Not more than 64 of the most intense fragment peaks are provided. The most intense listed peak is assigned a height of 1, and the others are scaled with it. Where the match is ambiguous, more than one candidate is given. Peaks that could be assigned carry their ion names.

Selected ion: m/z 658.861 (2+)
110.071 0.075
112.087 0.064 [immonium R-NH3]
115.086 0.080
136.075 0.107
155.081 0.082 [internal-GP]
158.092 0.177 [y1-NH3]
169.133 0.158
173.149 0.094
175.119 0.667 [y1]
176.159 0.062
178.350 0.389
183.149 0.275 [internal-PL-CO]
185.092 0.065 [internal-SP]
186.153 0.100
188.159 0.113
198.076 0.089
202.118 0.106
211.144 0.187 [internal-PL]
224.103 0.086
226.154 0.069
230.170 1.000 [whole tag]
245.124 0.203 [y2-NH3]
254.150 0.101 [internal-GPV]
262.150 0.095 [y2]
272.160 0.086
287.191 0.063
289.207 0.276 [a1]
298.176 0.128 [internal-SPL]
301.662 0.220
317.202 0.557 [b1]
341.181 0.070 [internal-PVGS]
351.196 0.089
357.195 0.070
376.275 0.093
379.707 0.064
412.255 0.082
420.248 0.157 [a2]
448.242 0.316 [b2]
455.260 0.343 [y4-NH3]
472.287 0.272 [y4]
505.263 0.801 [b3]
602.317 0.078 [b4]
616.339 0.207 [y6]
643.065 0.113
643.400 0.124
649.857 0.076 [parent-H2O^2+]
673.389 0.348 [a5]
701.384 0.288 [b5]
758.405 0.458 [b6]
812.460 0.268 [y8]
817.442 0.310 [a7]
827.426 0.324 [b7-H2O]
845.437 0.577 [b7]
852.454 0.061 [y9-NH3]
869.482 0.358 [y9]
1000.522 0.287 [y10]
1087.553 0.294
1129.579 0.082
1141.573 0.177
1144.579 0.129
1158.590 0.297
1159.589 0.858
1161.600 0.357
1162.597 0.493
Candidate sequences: {"(+229.16)-SMGPVGSPLSR": 0.99}
Calculated monoisotopic mass: 1315.7121 Da
Matched intensity: 64%
Bonds covered: 9 of 10
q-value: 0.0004
Observed mass: 1315.707 Da
Specificity: one end was not made by the enzyme
Order not fixed by the main ion series: P8-L9

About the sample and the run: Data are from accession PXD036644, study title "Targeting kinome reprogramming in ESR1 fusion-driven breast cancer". The study covers Homo sapiens and Mus musculus. The sample: material: patient-derived xenograft tumor; clinical group: ER-positive breast cancer; fraction: 05. Proteolytic enzyme: trypsin. How were the spectra acquired? On LTQ Orbitrap, using HCD.